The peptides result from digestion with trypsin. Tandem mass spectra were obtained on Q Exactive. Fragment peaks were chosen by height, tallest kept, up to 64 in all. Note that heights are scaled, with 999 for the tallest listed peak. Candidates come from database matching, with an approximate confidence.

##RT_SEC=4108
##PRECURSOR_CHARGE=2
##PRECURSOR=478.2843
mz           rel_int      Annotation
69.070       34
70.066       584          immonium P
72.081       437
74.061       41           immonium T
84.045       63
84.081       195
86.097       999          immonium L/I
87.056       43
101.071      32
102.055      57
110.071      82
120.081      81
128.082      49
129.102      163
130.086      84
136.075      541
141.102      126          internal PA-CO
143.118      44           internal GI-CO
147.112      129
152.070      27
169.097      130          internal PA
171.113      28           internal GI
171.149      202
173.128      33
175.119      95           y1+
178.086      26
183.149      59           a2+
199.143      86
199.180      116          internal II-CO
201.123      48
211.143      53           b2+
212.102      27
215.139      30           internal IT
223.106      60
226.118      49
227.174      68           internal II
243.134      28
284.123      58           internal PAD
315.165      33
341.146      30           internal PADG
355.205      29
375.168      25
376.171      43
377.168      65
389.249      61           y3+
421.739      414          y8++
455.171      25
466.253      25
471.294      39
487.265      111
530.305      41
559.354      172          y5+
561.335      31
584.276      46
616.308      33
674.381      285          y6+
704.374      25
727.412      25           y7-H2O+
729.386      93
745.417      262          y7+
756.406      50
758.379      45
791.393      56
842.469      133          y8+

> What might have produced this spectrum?
IPADGIITR
Confidence: 99%